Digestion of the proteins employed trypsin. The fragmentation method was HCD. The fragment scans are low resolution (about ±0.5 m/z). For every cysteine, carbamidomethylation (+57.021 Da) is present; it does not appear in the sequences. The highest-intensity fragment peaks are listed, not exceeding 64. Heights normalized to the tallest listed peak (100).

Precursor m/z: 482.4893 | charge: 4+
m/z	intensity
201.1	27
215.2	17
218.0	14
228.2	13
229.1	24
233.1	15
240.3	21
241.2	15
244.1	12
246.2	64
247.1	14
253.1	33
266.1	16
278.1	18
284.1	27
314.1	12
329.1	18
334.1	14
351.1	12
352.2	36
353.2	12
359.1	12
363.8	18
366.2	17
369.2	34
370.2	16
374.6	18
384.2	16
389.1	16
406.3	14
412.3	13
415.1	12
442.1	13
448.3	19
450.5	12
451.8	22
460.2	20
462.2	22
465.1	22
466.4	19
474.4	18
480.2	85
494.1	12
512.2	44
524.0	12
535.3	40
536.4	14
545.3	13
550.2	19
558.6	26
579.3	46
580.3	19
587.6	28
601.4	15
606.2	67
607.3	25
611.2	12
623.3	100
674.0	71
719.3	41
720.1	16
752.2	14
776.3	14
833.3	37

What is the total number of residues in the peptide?
It has 17 residues.

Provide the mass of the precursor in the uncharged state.
Neutral mass: 1925.928 Da; formula: (m/z − 1.00728) × 4.

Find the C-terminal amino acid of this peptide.
K = lysine.

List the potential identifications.
HDVQVM[Oxidation]IEGPGHVPMHK
Chance of being right: 99%

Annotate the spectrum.
284.1 y2; 415.1 y3; 512.2 y4; 451.8 y8^2; 601.4 y11^2; 253.1 b2; 352.2 b3; 480.2 b4; 579.3 b5; 334.1 b3-18; 363.8 b6^2 or y10^3; 353.2 b3 M+1; 580.3 b5 M+1

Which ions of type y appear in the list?
y2, y3, y4, y8 and y11.